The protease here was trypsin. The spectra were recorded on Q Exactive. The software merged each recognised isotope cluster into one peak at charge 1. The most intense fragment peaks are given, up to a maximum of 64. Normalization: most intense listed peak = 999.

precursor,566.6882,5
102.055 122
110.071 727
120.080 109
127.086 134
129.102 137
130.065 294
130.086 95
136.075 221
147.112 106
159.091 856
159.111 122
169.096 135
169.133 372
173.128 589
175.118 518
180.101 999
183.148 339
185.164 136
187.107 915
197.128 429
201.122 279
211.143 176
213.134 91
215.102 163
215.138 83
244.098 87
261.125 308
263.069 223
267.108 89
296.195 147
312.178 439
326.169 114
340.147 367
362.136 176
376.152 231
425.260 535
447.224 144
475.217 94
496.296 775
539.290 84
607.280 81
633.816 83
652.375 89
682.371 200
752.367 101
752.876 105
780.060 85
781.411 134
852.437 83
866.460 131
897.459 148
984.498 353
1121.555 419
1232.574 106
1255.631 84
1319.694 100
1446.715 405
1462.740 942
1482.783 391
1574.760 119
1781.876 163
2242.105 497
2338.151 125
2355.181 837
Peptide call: IM[Oxidation]DVLGRPIDEAGPVEHSNTWAIHR
Posterior probability: 0.99
Other contenders: nothing close
Mods: oxidation on M2
Formula: C123H193N37O38S
Share of listed intensity explained: 68%
Precursor neutral mass: 2828.405 Da
Peak labels: 102.055 (immonium E), 110.071 (immonium H), 159.091 (immonium W), 175.118 (y1), 183.148 (PI-CO internal), 187.107 (DV-CO internal), 197.128 (b2-CH4SO), 211.143 (PI internal), 213.134 (y3^2), 215.102 (DV internal), 261.125 (b2), 263.069 (M[Oxidation]D internal), 267.108 (EH internal), 312.178 (y2), 326.169 (PID internal), 362.136 (M[Oxidation]DV internal), 376.152 (b3), 425.260 (y3), 447.224 (a4), 475.217 (b4), 496.296 (y4), 682.371 (y5), 752.367 (y13^2), 781.411 (b15-H2O^2), 897.459 (y7), 984.498 (y8), 1121.555 (y9), 1232.574 (y10-H2O), 1255.631 (b11), 1319.694 (b13-CH4SO), 1446.715 (y12), 1462.740 (b14-H2O), 1574.760 (y14), 2242.105 (y20), 2338.151 (y21-NH3), 2355.181 (y21)